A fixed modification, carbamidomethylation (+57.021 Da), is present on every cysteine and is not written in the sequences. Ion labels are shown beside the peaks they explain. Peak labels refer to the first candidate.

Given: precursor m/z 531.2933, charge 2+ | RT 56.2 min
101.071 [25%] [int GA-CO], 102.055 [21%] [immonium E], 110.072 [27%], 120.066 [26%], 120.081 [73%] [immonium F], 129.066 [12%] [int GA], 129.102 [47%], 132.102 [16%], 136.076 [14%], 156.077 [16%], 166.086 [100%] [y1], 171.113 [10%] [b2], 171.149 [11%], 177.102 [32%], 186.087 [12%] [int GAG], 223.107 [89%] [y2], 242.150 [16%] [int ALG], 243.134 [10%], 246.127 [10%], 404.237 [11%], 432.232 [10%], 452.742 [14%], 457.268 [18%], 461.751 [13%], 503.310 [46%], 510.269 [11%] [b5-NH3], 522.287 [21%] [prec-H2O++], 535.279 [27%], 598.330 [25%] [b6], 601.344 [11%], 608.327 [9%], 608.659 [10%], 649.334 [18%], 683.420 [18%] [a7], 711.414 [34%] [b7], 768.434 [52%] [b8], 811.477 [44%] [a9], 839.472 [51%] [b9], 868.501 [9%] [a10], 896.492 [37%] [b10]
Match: VAREAALGAGF
Chance of being right: 90%
Runners-up: n/a
Modified residues: none | Elemental formula: C47H76N14O14 | Share of listed intensity explained: 62% | Backbone bonds with an ion: 6 of 10 | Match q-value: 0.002 | Protein match: Trifunctional enzyme subunit beta, mitochondrial (HADHB, P55084) | Protein positions: 115-125 | Taxon: Homo sapiens | Measured neutral mass: 1060.572 Da | Residues whose order the peaks leave open: V1-A2, R3-A6

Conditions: The analysed material came from Homo sapiens. The sample: material: prefrontal cortex, sarkosyl-insoluble filament extract; clinical group: FTLD-TDP type C; extract: sarkosyl-insoluble, chymotrypsin digest; fraction: 2. Digested with chymotrypsin. The fragmentation method was HCD, and the measurements were made on Q Exactive Plus.